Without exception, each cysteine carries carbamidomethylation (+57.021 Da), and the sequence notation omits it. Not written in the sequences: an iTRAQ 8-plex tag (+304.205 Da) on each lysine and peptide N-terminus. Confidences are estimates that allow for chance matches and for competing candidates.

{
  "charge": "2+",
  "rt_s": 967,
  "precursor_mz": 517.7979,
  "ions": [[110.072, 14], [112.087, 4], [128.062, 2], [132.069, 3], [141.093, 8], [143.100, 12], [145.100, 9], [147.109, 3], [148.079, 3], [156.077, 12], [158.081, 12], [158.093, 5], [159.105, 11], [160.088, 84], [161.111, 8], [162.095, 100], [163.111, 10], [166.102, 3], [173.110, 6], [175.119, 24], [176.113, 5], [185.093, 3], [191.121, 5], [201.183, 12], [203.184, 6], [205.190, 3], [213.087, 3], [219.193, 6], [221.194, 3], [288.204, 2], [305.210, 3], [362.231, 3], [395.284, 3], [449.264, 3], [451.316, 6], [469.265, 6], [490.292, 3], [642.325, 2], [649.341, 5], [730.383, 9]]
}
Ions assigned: 175.119 -> y1, 158.093 -> y1-NH3, 112.087 -> imm(R-NH3), 305.210 -> intact tag, 362.231 -> b1, 490.292 -> b2
Best hit: GQAALDR, moderate, 65%; alternatively GGAVRDR, very weak, 20%
The fragments do not clearly separate these candidates.

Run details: In terms of species, the sample is from Homo sapiens. Peptides were generated by digestion with trypsin. Acquired on Q Exactive.